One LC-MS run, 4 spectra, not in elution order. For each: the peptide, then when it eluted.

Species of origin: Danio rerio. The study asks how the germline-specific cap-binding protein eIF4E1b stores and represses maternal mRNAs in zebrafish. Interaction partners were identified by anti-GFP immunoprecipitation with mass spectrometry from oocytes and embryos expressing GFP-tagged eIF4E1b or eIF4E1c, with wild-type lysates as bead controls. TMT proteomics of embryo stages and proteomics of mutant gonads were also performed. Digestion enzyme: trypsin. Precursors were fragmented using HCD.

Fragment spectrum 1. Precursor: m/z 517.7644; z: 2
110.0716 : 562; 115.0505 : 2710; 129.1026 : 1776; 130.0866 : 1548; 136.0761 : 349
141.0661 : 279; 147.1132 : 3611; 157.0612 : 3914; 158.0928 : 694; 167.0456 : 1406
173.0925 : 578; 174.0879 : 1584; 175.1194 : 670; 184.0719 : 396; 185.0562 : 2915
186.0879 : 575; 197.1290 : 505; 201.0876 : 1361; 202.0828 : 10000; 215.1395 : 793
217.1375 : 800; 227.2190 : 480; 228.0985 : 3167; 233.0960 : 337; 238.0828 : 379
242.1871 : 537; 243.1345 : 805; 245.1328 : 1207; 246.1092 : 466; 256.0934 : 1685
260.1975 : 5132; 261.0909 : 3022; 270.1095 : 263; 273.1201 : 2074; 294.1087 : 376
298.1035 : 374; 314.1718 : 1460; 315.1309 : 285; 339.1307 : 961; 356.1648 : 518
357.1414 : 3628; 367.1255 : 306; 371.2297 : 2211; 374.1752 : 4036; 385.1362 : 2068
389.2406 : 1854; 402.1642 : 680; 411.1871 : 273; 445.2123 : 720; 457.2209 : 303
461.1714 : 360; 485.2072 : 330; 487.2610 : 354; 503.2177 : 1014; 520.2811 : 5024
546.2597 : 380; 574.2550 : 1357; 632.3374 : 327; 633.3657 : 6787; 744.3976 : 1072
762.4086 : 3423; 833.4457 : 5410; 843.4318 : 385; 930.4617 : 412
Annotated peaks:
129.1026	y1-H2O
130.0866	y1-NH3
147.1132	y1
158.0928	internal NA-CO
173.0925	internal AE-CO
174.0879	a2
184.0719	b2-H2O
185.0562	b2-NH3
186.0879	internal NA
201.0876	internal AE
202.0828	b2
215.1395	internal EI-CO
217.1375	internal IM-CO
233.0960	internal ME-CO
242.1871	y2-H2O
243.1345	internal EI
245.1328	internal IM
256.0934	b3-NH3
260.1975	y2
261.0909	internal ME
273.1201	b3
314.1718	internal AEI
315.1309	internal NAE
356.1648	internal EIM-H2O
371.2297	y3-H2O
374.1752	internal EIM
385.1362	b4-NH3
389.2406	y3
402.1642	b4
445.2123	internal AEIM
487.2610	internal IMEI
503.2177	internal EIME
520.2811	y4
633.3657	y5
744.3976	y6-H2O
762.4086	y6
833.4457	y7
930.4617	y8-NH3
Potential peptides:
1) SNAEIMEIK, 0.99
Recorded at 46.8 min

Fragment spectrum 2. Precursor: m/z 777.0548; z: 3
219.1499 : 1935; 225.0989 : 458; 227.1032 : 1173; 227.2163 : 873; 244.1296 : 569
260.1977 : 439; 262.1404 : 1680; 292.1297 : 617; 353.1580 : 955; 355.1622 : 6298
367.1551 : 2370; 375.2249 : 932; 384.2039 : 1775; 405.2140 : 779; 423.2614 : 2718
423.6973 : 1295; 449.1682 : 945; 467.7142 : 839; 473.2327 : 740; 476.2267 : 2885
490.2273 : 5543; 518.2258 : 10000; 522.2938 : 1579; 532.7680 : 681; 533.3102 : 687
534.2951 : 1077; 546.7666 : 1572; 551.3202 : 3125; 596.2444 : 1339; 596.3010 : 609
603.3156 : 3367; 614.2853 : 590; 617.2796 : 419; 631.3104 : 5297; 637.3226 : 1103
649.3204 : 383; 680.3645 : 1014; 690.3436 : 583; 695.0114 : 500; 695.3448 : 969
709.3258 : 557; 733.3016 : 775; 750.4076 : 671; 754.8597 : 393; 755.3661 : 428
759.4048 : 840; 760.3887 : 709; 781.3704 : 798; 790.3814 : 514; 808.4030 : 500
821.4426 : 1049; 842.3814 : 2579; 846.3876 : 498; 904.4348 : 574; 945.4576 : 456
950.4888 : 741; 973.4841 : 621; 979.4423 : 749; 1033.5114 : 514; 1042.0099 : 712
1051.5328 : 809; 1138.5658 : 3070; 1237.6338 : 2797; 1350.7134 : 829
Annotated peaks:
219.1499	a2
225.0989	internal HS
244.1296	y2-H2O
262.1404	y2
375.2249	y3
384.2039	b3
490.2273	b8²⁺
522.2938	y4
546.7666	b9²⁺
596.3010	b10²⁺
637.3226	y5
649.3204	y17³⁺
690.3436	b12²⁺
695.0114	y18³⁺
695.3448	y18³⁺ M+1
750.4076	y6
754.8597	b13²⁺
755.3661	b13²⁺ M+1
781.3704	b14-H2O²⁺
790.3814	b14²⁺
821.4426	y7
842.3814	b7
904.4348	b16²⁺
950.4888	y8
973.4841	y17²⁺
979.4423	b8
1042.0099	y18²⁺
1051.5328	y9
1138.5658	y10
1237.6338	y11
1350.7134	y12
Potential peptides:
1) FVHSENQHLVSTEALDFLDK, 0.99
Recorded at 78.7 min

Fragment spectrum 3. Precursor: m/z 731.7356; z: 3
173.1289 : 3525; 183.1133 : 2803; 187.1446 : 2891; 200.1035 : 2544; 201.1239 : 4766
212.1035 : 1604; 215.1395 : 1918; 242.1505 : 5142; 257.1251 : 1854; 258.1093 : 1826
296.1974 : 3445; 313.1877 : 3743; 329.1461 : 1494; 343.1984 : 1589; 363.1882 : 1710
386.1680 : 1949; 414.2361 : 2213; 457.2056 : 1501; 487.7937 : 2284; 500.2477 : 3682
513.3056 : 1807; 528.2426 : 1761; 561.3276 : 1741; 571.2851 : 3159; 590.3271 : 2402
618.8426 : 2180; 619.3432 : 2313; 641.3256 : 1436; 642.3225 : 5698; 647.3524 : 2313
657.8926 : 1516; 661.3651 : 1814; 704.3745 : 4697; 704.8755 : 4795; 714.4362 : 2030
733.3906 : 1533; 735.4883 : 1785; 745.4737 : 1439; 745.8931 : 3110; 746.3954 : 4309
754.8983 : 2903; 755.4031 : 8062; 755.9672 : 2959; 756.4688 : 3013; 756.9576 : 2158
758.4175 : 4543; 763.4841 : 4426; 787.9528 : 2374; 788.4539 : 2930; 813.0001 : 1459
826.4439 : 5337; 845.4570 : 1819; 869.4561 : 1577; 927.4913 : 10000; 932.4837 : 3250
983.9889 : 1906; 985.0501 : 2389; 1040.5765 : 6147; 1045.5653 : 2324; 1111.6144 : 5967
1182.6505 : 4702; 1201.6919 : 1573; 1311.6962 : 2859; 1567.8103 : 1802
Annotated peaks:
173.1289	a2
183.1133	b2-H2O
187.1446	internal TL-CO
200.1035	internal QA
201.1239	b2
215.1395	internal TL
242.1505	internal LQ
257.1251	internal GAQ
258.1093	internal QE
296.1974	b3-H2O
313.1877	internal LQA
329.1461	internal AQE
343.1984	internal TLQ
363.1882	y3
386.1680	internal GAQE
414.2361	internal TLQA
500.2477	y4
513.3056	b5
571.2851	y5
642.3225	y6
755.4031	y7
826.4439	y8
927.4913	y9
1040.5765	y10
1111.6144	y11
1182.6505	y12
1311.6962	y13
1567.8103	y16
Potential peptides:
1) VTLQAIGAQEAALTAIAAHTDK, 0.99
Recorded at 93.0 min

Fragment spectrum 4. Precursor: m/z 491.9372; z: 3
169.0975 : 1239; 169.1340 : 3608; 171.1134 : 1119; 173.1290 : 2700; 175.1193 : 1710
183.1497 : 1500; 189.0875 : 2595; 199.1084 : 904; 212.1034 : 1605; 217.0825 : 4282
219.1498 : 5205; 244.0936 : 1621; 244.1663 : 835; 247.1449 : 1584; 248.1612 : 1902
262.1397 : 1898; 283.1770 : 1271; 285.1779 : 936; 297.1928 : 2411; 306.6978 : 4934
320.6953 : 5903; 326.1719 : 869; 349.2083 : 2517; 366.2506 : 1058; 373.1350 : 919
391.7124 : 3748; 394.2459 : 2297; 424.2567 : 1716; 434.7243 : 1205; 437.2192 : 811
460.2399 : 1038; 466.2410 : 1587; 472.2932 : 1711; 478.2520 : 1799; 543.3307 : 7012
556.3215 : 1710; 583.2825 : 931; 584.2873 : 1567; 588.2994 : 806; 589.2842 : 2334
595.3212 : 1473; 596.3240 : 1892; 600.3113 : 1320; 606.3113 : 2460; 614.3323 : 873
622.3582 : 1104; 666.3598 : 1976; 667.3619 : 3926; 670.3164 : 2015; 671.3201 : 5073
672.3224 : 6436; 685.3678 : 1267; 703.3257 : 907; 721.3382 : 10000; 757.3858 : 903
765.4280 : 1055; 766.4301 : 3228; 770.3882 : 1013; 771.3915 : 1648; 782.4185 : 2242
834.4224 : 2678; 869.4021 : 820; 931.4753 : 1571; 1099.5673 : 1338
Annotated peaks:
219.1498	a2
247.1449	b2
248.1612	y2
297.1928	internal KPA
320.6953	b6²⁺
326.1719	internal PID
349.2083	y3
373.1350	internal DQE
394.2459	internal KPAP
460.2399	y4-H2O
466.2410	y8²⁺
472.2932	b4
478.2520	y4
543.3307	b5
588.2994	y5-H2O
589.2842	y5-NH3
606.3113	y5
614.3323	y11²⁺
703.3257	y6-H2O
721.3382	y6
834.4224	y7
931.4753	y8
1099.5673	y10
Potential peptides:
1) FVKPAPIDQETTK, 0.99
Recorded at 33.7 min